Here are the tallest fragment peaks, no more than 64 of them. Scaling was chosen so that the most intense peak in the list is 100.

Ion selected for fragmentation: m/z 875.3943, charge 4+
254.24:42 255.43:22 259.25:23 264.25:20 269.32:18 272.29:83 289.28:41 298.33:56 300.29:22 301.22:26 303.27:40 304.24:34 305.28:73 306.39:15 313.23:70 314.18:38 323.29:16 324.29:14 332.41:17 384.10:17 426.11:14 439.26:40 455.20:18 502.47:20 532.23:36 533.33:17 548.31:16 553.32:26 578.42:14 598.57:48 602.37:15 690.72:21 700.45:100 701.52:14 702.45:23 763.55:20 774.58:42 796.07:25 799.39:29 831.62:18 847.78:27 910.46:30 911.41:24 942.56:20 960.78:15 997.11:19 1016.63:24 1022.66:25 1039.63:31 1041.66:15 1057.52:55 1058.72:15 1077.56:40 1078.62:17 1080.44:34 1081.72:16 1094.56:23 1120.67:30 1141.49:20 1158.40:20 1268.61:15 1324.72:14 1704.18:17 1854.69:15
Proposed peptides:
1. [+304.2054]-NIIEATHM[+15.9949]YDNVAEAC[+57.0215]STTEEVFNS[+79.9663]PR, probability 0.75
2. [+304.2054]-NIIEATH[+15.9949]MYDNVAEAC[+57.0215]STTEEVFNS[+79.9663]PR, probability 0.10
Observed mass: 3497.548 Da
Fragment matches, assuming the first:
m/z 254.24: y2-18
m/z 272.29: y2
m/z 323.29: b3^2
m/z 439.26: y3
m/z 553.32: y4
m/z 602.37: y5-98
m/z 700.45: y5
m/z 774.58: b4
m/z 799.39: y6
m/z 910.46: y7-18
m/z 997.11: b15^2
m/z 1057.52: y8
m/z 1120.67: b17^2
m/z 1141.49: y9-17

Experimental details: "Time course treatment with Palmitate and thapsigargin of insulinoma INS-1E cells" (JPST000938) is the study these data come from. organism=Rattus rattus. Recorded for this sample: material: INS-1E insulinoma cells; strain: INS-1E. The protease used was trypsin. Acquired on LTQ Orbitrap Velos with CID. Fragments were measured at unit resolution, so match them within 0.5 m/z.